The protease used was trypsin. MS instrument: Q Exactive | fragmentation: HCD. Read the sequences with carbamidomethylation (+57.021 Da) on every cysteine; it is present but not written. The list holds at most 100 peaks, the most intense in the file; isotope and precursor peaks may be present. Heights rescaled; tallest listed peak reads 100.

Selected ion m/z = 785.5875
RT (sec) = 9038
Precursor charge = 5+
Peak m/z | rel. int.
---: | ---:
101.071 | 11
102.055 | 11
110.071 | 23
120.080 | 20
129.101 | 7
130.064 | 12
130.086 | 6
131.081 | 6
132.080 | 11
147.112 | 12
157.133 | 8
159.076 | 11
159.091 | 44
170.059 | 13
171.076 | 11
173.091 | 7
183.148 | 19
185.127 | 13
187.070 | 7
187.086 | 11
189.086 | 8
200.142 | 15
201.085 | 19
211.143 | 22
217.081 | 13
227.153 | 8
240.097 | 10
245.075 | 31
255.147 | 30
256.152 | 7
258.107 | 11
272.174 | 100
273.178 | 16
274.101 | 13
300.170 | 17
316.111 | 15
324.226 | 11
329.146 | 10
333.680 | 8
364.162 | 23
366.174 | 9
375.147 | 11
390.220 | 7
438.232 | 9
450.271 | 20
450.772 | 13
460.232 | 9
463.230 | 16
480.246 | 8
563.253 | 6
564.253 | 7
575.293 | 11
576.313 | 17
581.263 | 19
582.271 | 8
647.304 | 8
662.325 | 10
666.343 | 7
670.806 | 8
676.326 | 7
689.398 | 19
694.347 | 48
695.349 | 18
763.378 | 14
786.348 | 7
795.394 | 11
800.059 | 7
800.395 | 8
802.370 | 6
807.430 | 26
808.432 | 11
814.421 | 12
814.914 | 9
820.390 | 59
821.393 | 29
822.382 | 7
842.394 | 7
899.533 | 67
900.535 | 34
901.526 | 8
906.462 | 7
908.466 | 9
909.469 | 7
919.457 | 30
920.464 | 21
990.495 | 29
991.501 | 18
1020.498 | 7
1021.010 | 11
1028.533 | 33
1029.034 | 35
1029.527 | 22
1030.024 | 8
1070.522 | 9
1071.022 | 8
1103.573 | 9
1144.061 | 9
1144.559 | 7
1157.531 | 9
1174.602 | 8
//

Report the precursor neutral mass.
That works out to 3922.901 Da: (m/z − 1.00728) × 5.

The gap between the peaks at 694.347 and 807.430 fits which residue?
Measured gap 113.083 versus residue mass 113.084: a match to leucine or isoleucine (L/I).

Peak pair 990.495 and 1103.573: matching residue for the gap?
A residue mass of 113.084, that of leucine or isoleucine (L/I), matches the observed gap of 113.078.

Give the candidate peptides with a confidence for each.
LDHSQLLTSADEAEQFVNDTHVDALAIAVGTSHGAYK
Probability: 0.99
Also possible: none in contention

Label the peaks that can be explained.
[(101.071, "immonium Q"), (102.055, "immonium E"), (110.071, "immonium H"), (120.080, "immonium F"), (129.101, "y1-18"), (130.086, "y1-17"), (147.112, "y1"), (274.101, "SAD internal"), (316.111, "ADE internal"), (329.146, "AEQ internal"), (366.174, "b3"), (375.147, "TSAD internal"), (438.232, "y4"), (460.232, "y9(2+)"), (563.253, "b5-18"), (575.293, "y5"), (581.263, "b5"), (582.271, "b5 iso1"), (647.304, "b12-17(2+)"), (662.325, "y6"), (694.347, "b6"), (695.349, "b6 iso1"), (802.370, "y8-18"), (807.430, "b7"), (808.432, "b7 iso1"), (820.390, "y8"), (821.393, "y8 iso1"), (919.457, "y9"), (920.464, "y9 iso1"), (990.495, "y10"), (991.501, "y10 iso1"), (1020.498, "y20(2+)"), (1103.573, "y11"), (1174.602, "y12")]

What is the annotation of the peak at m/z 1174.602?
That peak, m/z 1174.602, is y12: the last 12 residues (AIAVGTSHGAYK), charge 1+.

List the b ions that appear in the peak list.
b3, b5, b6 and b7.